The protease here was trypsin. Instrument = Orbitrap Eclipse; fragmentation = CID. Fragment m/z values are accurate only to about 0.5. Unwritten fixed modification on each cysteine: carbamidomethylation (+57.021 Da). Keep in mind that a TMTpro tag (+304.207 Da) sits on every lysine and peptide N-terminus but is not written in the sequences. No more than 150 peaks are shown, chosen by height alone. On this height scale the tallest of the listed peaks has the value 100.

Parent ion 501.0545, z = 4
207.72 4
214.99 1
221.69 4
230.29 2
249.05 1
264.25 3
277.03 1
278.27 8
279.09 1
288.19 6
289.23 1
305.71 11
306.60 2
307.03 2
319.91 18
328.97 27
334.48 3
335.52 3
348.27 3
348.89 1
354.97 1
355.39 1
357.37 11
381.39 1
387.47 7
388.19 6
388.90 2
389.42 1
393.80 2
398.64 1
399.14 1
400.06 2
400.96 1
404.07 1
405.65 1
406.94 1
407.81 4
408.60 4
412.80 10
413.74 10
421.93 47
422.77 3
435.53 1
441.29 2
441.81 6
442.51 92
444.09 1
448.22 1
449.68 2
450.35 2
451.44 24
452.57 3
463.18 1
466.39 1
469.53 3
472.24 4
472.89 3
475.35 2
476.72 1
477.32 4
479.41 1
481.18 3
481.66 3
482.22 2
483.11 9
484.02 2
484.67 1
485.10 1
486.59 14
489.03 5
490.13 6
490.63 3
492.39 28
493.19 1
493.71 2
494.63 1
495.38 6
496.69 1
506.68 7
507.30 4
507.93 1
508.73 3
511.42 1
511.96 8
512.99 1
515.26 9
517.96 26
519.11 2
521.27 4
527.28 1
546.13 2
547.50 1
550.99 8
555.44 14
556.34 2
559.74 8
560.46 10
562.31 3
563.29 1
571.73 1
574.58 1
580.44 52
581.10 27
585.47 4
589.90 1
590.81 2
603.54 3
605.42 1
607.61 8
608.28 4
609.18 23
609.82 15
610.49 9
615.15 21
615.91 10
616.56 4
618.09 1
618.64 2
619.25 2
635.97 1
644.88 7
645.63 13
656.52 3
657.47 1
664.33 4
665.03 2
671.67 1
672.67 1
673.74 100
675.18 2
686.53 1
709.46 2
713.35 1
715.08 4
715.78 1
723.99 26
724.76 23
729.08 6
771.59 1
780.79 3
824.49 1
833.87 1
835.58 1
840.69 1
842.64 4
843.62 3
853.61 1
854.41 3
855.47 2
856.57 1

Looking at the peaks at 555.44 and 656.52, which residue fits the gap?
The gap is 101.08, which matches threonine (T), residue mass 101.05.

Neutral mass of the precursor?
2000.189 Da = 4 × (m/z − 1.00728).

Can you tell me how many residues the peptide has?
9 residues long.

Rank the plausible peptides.
HLTGEFEKK
Est. probability: 0.99

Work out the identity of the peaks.
328.97 b(3)++; 357.37 b(4)++; 412.80 b(5)-H2O++; 421.93 b(5)++; 442.51 b(1) or y(2)++; 451.44 y(1); 452.57 y(1) isotope; 483.11 y(7)+++; 486.59 b(6)-H2O++; 517.96 b(8)+++; 555.44 b(2); 556.34 b(2) isotope; 580.44 y(4)++; 656.52 b(3); 657.47 b(3) isotope; 673.74 y(6)++; 723.99 y(7)++; 842.64 b(5)

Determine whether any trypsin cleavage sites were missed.
The missed-cleavage count is 1, with no cut after K8.

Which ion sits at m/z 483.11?
The ion at m/z 483.11 is y(7)+++, corresponding to the last 7 residues (TGEFEKK), charge 3+.

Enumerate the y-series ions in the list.
y1, y4, y6 and y7.

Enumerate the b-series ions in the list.
b2, b3, b4, b5 and b8.